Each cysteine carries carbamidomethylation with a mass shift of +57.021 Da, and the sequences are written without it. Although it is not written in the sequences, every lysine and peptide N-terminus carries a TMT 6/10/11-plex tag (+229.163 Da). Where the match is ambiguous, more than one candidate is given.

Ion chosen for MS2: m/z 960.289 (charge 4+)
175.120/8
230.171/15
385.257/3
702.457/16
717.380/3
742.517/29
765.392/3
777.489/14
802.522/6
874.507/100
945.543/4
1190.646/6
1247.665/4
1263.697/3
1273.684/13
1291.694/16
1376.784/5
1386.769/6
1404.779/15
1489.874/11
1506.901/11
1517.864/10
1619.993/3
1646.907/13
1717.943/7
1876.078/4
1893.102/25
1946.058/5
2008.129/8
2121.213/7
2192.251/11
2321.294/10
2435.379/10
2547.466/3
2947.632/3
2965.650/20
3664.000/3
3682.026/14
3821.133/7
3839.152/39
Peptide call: KDGN(deam)ASGTTLLEALDCILPPTRPTDKPLR, probability 98%
Modified residues: deamidation on N4
Formula: C159[13C]12H288N41[15N]3O52S
Bonds covered: 16 of 28
Precursor neutral mass: 3837.127 Da
Order not shown by the fragments: K1-D2, G3-N4, S6-T8, C16-I17, P19-D25, P27-L28
Identified fragments:
* 874.51 = b4
* 742.52 = y4
* 1893.10 = y14
* 1291.69 = b9
* 702.46 = b2
* 1404.78 = b10
* 230.17 = cleaved tag
* 1273.68 = b9-18
* 1646.91 = b12
* 1506.90 = y11
* 1489.87 = y11-17
* 2192.25 = y17
* 1517.86 = b11
* 2321.29 = y18
* 2008.13 = y15
* 175.12 = y1
* 1717.94 = b13
* 2121.21 = y16
* 1190.65 = b8
* 1386.77 = b10-18
* 1376.78 = a10
* 1946.06 = b15
* 945.54 = b5
* 1876.08 = y14-17
* 1619.99 = y12
* 1263.70 = a9
* 385.26 = y3
* 2547.47 = y20
* 2947.63 = y25-17

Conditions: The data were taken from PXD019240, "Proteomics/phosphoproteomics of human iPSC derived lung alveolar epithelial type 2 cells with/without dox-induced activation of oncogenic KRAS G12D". The analysed material came from Homo sapiens. Recorded for this sample: strain: iPSC line with NKX2-1 GFP and SFTPC tdTomato reporters; material: iPSC-derived alveolar epithelial type 2 cells; genotype: doxycycline-inducible KRAS G12D in AAVS1; extract: whole proteome; tmt mix: doxycycline vs vehicle. Cleavage enzyme: trypsin. Measured on Q Exactive HF-X. Fragment peaks have been charge-reduced to 1+ wherever their charge could be determined.